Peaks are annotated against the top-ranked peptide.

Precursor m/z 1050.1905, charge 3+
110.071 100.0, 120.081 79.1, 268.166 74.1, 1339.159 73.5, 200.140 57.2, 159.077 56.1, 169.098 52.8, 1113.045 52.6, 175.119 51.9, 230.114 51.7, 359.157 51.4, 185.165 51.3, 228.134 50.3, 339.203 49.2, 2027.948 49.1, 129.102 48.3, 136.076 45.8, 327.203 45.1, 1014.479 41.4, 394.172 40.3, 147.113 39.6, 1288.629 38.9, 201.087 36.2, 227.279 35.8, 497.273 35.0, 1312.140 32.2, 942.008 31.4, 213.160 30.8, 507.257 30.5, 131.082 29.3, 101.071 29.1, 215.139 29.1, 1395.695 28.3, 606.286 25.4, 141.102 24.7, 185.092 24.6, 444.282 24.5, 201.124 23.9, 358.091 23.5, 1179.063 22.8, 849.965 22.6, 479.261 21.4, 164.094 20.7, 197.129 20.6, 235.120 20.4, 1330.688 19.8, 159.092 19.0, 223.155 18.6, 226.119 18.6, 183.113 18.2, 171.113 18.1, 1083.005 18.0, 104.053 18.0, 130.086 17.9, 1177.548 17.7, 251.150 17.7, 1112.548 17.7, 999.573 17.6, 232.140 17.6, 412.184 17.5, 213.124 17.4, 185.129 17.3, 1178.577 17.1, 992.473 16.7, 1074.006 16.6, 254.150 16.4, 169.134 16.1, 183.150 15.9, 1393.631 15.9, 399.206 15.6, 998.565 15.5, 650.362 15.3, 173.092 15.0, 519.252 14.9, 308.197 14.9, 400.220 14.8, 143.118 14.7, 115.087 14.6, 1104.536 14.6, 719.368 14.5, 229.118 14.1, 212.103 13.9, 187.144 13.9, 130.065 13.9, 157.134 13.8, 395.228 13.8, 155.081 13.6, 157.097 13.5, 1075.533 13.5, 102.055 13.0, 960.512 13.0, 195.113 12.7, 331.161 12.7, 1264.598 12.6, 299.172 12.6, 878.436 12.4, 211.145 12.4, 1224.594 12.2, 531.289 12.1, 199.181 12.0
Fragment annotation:
immonium Q 101.071
immonium E 102.055
immonium H 110.071
immonium F 120.081
a2 131.082
immonium Y 136.076
b2 159.077
y1 175.119
b3-H2O 212.103
GAV internal 228.134
b3 230.114
GAVA internal 299.172
a4 331.161
b4 359.157
y4 531.289
y7 878.436
y8 992.473
y18++ 1014.479
y19-H2O++ 1074.006
y19++ 1083.005
y10 1177.548
y22++ 1224.594
y24++ 1288.629
y25++ 1339.159
y12 1393.631
y26++ 1395.695
y18 2027.948
First choice: SAAEITGAVAIHPGYGFLSENANFAEQVER 90%
Molecular formula: C139H210N38O46; Monoisotopic mass: 3147.5261 Da; Cleavages seen: 14 of 29; Specificity: one end was not made by the enzyme

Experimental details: Digestion: trypsin. Frag. method: HCD.